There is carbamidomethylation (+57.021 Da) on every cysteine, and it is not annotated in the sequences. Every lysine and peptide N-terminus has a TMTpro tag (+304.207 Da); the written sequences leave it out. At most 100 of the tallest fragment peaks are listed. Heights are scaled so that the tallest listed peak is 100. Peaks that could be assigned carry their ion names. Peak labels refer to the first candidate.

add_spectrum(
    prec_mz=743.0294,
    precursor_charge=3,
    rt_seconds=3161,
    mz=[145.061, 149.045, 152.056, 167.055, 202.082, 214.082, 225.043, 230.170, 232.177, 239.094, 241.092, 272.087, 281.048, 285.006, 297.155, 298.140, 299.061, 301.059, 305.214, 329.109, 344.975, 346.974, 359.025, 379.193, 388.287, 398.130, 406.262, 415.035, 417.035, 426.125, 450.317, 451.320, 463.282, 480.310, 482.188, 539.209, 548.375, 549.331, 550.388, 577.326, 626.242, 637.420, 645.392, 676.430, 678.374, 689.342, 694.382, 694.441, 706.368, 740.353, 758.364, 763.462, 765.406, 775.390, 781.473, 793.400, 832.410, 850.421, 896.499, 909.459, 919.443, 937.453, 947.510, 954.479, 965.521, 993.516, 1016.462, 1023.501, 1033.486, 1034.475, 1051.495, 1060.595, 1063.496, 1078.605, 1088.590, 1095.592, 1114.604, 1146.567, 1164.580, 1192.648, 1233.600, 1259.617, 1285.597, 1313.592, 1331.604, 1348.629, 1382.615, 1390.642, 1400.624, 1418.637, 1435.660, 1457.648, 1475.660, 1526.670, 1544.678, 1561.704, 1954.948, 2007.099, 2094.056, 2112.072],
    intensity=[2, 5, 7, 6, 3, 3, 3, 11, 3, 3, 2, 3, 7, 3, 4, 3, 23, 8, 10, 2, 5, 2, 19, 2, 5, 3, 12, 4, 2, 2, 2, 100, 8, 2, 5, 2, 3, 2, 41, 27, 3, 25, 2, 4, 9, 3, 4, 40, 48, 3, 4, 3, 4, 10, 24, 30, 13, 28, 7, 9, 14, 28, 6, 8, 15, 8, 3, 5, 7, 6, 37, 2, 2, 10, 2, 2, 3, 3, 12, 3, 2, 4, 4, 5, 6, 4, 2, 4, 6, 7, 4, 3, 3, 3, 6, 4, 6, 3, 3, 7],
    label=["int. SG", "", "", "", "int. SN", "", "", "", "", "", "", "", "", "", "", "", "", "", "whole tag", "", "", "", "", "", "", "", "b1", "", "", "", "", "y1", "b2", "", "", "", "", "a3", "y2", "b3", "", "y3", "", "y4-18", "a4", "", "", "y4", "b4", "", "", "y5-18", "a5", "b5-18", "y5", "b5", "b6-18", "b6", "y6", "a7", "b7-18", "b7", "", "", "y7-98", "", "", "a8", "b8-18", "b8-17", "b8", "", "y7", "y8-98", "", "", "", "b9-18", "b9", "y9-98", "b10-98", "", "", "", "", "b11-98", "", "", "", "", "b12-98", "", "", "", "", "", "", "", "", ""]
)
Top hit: TGNESGSNLS[Phospho]DSGSVK - 99%
Modifications: phosphorylation on S10; Molecular formula: C75[13C]14H150N21[15N]4O38P; Theoretical neutral mass: 2226.0662 Da; Error: +0.1 ppm; Bonds covered: 15 of 15; Measured neutral mass: 2226.066 Da; Order not shown by the fragments: none

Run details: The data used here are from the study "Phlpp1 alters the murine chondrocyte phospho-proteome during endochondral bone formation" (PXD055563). Organism(s): Mus musculus. Experimental condition: material: chondrocytes; extract: phosphopeptide enriched (Fe-NTA); fraction: 02. The digest was prepared with trypsin. Spectrometer: Orbitrap Fusion Lumos.